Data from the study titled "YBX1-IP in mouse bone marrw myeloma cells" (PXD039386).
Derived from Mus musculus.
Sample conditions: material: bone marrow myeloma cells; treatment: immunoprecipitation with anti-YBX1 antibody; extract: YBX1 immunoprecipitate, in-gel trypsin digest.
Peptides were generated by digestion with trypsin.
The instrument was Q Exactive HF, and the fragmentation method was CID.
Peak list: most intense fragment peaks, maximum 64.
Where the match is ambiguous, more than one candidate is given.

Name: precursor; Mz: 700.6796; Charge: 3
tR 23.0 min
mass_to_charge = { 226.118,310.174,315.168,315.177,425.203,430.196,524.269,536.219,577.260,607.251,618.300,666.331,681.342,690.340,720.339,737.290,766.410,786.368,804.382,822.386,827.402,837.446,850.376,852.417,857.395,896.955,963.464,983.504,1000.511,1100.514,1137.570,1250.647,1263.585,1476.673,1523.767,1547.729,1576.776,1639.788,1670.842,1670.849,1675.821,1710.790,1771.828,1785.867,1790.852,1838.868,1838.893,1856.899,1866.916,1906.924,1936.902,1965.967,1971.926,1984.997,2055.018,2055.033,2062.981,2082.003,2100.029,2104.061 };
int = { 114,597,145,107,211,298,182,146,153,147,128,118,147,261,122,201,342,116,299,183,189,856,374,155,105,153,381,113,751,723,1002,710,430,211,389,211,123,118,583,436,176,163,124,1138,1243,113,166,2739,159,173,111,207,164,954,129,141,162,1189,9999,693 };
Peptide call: DKADFC[Carbamidomethyl]IIHYAGK[Carbamidomethyl]VDYK (fair)
Observed mass: 2099.017 Da
Peak annotations:
ion	m/z
y(2)	310.174
y(3)	425.203
y(4)	524.269
y(6)	766.410
y(7)	837.446
y(8)	1000.511
y(9)	1137.570
y(10)	1250.647
y(12)	1523.767
y(13)	1670.842
y(14)	1785.867
y(15)	1856.899
y(16)	1984.997
b(3)	315.168
b(4)	430.196
b(5)	577.260
b(6)	737.290
b(7)	850.376
b(8)	963.464
b(9)	1100.514
b(10)	1263.585
b(13)	1576.776
b(14)	1675.821
b(15)	1790.852
y(13)-NH3^2+	827.402
y(15)-H2O	1838.893
b(2)-H2O	226.118
b(16)-NH3	1936.902
a(7)	822.386
p	2100.029
DFC[Carbamidomethyl]I internal	536.219